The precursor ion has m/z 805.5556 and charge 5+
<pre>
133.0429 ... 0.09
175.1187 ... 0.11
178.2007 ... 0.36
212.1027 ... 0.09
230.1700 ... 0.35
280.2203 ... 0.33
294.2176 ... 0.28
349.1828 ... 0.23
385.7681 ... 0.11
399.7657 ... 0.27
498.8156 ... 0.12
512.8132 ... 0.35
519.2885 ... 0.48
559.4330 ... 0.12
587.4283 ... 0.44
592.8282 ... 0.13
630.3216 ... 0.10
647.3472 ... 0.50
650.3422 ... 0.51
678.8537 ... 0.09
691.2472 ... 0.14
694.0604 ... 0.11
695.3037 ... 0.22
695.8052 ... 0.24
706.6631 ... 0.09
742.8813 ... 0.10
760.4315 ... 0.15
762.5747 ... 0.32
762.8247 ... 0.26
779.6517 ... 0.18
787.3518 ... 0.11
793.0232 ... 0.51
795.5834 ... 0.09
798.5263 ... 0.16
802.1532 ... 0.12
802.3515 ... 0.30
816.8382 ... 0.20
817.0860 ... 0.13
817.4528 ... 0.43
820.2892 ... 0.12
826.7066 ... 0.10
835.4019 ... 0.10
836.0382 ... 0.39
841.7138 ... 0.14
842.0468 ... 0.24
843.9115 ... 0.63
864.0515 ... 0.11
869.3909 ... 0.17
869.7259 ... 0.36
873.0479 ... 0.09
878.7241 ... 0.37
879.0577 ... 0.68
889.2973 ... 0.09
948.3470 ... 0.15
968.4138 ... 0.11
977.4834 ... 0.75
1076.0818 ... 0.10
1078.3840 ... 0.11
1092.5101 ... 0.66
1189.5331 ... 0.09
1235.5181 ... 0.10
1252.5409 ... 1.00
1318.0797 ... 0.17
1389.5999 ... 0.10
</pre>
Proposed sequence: (tmt)-K(tmt)PNPEC(cam)DGQSDC(cam)R(cit)DGSDEQHC(cam)DC(cam)GLQGLSSR 80%; (tmt)-K(tmt)PNPEC(cam)DGQSDC(cam)RDGSDEQHC(cam)DC(cam)GLQGLSSR selected as M+1 5%
The 1 Da shift has two readings: isotope or deamidation.
From protein: Transmembrane protease serine 6 (Tmprss6, Q9DBI0); Protein's organism: Mus musculus; Observed mass: 4022.742 Da
Fragment annotation for the first candidate: {"y11": 1252.5409, "y9": 977.4834, "b19^3": 879.0577, "y10": 1092.5101, "b11^2": 843.9115, "b7^2": 650.3422, "y6": 647.3472, "y5": 519.2885, "b1": 587.4283, "y8": 817.4528, "cleaved tag": 230.1700, "b5^2": 512.8132, "prec-NH3^5 iso1": 802.3515, "b1^2": 294.2176, "b3^2": 399.7657, "y12^2 iso1": 695.8052, "y3": 349.1828, "y12^2": 695.3037, "b19^2": 1318.0797, "b3": 798.5263, "y7": 760.4315, "b6^2": 592.8282, "a1": 559.4330, "prec-NH3^5": 802.1532, "y1": 175.1187, "b9^2": 742.8813, "y28^3": 1076.0818, "y11-NH3": 1235.5181, "y6-NH3": 630.3216, "b11-NH3^2": 835.4019, "y12": 1389.5999, "C(cam) immonium": 133.0429, "int PN": 212.1027, "b8^2": 678.8537, "b17^2": 1189.5331}

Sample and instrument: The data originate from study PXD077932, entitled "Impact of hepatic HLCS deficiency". Sampled organism(s): Mus musculus. The digestion used trypsin. Which instrument and fragmentation? Orbitrap Fusion Lumos and HCD.